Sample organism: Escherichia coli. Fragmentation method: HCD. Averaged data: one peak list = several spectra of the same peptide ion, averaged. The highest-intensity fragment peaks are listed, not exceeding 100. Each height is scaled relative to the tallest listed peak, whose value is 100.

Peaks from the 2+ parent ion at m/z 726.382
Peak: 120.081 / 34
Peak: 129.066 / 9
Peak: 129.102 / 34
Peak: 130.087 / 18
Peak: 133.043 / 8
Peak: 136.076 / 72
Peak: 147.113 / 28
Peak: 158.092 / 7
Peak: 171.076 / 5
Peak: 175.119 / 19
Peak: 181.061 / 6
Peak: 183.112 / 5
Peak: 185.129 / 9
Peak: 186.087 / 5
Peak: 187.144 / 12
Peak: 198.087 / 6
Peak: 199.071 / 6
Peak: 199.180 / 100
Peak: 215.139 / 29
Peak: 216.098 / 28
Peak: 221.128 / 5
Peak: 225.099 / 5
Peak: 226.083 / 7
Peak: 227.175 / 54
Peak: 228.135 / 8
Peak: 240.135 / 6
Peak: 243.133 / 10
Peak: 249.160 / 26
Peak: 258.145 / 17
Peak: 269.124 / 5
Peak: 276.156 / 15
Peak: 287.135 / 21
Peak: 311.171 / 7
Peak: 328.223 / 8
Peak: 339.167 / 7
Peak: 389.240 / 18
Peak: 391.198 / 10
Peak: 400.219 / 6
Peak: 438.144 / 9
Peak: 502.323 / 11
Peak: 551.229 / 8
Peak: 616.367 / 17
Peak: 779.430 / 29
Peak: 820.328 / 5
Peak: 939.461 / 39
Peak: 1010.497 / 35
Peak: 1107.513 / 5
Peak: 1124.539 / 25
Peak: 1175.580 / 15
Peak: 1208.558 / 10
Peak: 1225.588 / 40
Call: ILTNAC[Carbamidomethyl]YNLLEK 0.99
PTMs: carbamidomethylation on C6 | Chemical formula: C64H106N16O20S | Bonds covered: 10 of 11 | Organism: Escherichia coli
Fragment annotation:
| m/z | ion |
|---|---|
| 129.10 | y1-H2O |
| 130.09 | y1-NH3 |
| 133.04 | C(cam) immonium |
| 136.08 | Y immonium |
| 147.11 | y1 |
| 158.09 | int(NA-CO) |
| 186.09 | int(NA) |
| 187.14 | int(LT-CO) |
| 198.09 | int(TN-H2O) |
| 199.18 | a2 |
| 215.14 | int(LT) |
| 216.10 | int(TN) |
| 227.18 | b2 |
| 228.14 | int(NL) |
| 243.13 | int(LE) |
| 258.15 | y2-H2O |
| 269.12 | int(TNA-H2O) |
| 276.16 | y2 |
| 287.14 | int(TNA) |
| 328.22 | b3 |
| 389.24 | y3 |
| 391.20 | int(YNL) |
| 400.22 | int(LTNA) |
| 438.14 | int(C[Carbamidomethyl]YN) |
| 502.32 | y4 |
| 551.23 | int(C[Carbamidomethyl]YNL) |
| 616.37 | y5 |
| 779.43 | y6 |
| 939.46 | y7 |
| 1010.50 | y8 |
| 1107.51 | y9-NH3 |
| 1124.54 | y9 |
| 1208.56 | y10-NH3 |
| 1225.59 | y10 |